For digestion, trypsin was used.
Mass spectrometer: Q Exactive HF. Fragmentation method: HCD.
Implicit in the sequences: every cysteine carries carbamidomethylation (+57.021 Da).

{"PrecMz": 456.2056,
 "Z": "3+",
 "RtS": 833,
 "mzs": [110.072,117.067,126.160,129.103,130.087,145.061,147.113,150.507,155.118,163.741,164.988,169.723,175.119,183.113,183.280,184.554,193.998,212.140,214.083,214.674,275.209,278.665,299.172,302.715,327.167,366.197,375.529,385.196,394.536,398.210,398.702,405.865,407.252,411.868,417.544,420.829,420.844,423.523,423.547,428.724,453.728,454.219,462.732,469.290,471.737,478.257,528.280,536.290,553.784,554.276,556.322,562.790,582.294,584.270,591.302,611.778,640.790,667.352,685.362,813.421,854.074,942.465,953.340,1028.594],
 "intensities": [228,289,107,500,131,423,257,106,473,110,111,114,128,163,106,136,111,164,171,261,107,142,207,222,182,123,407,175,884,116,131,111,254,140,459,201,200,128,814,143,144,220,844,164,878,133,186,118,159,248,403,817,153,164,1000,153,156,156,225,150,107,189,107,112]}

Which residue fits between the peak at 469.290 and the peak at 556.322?
The residue matching the gap of 87.032 is serine (S), residue mass 87.032.

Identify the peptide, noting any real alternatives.
SGS(ph)IEQESGHKK
Reliability: 0.99
Other possibilities: none

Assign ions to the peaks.
110.07 → imm. H
117.07 → a2
129.10 → y1-H2O
130.09 → y1-NH3
145.06 → b2
147.11 → y1
214.08 → b3-H3PO4
275.21 → y2
278.67 → y5²⁺
327.17 → b4-H3PO4
398.21 → y7-H2O²⁺
398.70 → y7-NH3²⁺
423.55 → p-H3PO4³⁺
462.73 → y8-H2O²⁺
469.29 → y4
471.74 → y8²⁺
528.28 → y9²⁺
556.32 → y5
562.79 → y10-H3PO4²⁺
584.27 → b6-H3PO4
591.30 → y11-H3PO4²⁺
611.78 → y10²⁺
667.35 → y6-H2O
685.36 → y6
813.42 → y7
942.47 → y8